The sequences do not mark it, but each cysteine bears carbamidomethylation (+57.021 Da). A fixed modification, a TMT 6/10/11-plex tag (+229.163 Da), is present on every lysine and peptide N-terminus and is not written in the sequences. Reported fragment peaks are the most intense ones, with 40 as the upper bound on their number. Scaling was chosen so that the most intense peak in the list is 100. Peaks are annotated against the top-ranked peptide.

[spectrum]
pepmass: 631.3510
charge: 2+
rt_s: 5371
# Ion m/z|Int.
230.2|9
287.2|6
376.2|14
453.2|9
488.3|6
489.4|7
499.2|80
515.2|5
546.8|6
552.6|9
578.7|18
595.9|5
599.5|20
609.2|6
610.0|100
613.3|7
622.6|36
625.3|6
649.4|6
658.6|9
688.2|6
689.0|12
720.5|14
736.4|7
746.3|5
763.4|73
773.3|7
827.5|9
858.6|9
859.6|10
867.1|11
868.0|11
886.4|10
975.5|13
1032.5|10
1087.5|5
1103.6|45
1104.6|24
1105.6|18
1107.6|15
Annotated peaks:
* 376.2 = y1 +K
* 489.4 = y2 +I
* 649.4 = y3 +C
* 763.4 = y4 +N
* 975.5 = y6 +PD
* 488.3 = y6^2
* 287.2 = b1 +G
* 499.2 = b3 +PD
* 613.3 = b4 +N
* 773.3 = b5 +C
* 886.4 = b6 +I
* 622.6 = precursor-H2O^2
Call: GPDNCIK (0.99)
Modified residues: only the fixed ones
Formula: C48[13C]8H94N12[15N]2O16S
Precursor error: -2.2 ppm
Share of listed intensity explained: 39%
Bond coverage: 5 of 6
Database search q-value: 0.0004
Measured neutral mass: 1260.687 Da
Stretches of unproven order: P2-D3

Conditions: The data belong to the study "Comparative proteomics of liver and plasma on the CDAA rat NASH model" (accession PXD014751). Source organism: Rattus norvegicus. Conditions of this sample: strain: Han Wistar (RjHan:WI); time: 12 weeks on diet; diet: CDAA and CSAA animals mixed in one TMT plex. Protease used: trypsin. Instrument: Orbitrap Fusion Lumos; fragmentation: CID. Fragments were measured at unit resolution, so match them within 0.5 m/z.